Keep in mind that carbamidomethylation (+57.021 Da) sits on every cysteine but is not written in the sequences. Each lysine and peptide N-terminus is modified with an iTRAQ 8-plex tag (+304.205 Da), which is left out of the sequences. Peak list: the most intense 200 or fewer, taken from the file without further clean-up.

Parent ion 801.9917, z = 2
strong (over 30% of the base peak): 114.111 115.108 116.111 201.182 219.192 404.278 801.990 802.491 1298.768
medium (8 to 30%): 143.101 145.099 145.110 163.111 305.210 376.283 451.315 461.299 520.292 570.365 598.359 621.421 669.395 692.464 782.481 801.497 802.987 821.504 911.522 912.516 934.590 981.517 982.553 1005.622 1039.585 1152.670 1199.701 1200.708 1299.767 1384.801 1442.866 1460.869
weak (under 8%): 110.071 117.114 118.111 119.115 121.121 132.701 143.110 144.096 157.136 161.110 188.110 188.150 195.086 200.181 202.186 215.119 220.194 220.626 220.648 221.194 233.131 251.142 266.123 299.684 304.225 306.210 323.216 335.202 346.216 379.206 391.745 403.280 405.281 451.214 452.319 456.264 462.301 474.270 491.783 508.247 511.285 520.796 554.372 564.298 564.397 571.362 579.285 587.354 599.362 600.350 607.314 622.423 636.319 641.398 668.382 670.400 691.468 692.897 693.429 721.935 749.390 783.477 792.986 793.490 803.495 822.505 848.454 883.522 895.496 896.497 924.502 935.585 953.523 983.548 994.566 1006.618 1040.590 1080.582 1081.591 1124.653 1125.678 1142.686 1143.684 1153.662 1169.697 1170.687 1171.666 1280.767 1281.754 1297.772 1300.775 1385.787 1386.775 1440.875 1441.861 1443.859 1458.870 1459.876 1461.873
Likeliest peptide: VGHALEAGLK
Certainty: 99%
Modifications: only the fixed ones; Monoisotopic mass: 1601.9714 Da; Error: -1.6 ppm; Explained intensity: 66%; Backbone bonds with an ion: 9 of 9; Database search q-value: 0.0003; Protein: Triosephosphate isomerase (TIM, K0E682); Residues: 114-123; Observed mass: 1601.969 Da; Order not shown by the fragments: none
Marked peaks: immonium H (110.071), tag reporter (114.111), tag reporter (115.108), tag reporter (116.111), tag reporter (117.114), tag reporter (118.111), tag reporter (119.115), tag reporter (121.121), int GH (195.086), int GHA (266.123), tag ion (305.210), a1 (376.283), int GHAL (379.206), b5^2 (391.745), b1 (404.278), b1 iso1 (405.281), y1 (451.315), y1 iso1 (452.319), b6^2 (456.264), b2 (461.299), b2 iso1 (462.301), b7^2 (491.783), b8-H2O^2 (511.285), b8^2 (520.292), b8^2 iso1 (520.796), y2 (564.397), a3 (570.365), b3 (598.359), b3 iso1 (599.362), y9^2 (600.350), y3 (621.421), y3 iso1 (622.423), a4 (641.398), b4 (669.395), b4 iso1 (670.400), y4 (692.464), b5 (782.481), prec-H2O^2 (792.986), prec-NH3^2 (793.490), prec^2 (801.990), prec^2 iso1 (802.491), prec^2 iso2 (802.987), prec^2 iso3 (803.495), y5 (821.504), y5 iso1 (822.505), a6 (883.522), b6 (911.522), y6 (934.590), y6 iso1 (935.585), b7 (982.553), b7 iso1 (983.548), y7 (1005.622), y7 iso1 (1006.618), b8 (1039.585), b8 iso1 (1040.590), y8-H2O (1124.653), y8-NH3 (1125.678), y8 (1142.686), y8 iso1 (1143.684), b9 (1152.670), y9 (1199.701), y9 iso1 (1200.708)

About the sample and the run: The sample comes from Penaeus vannamei. Peptides were generated by digestion with trypsin. Instrument of acquisition: Q Exactive HF.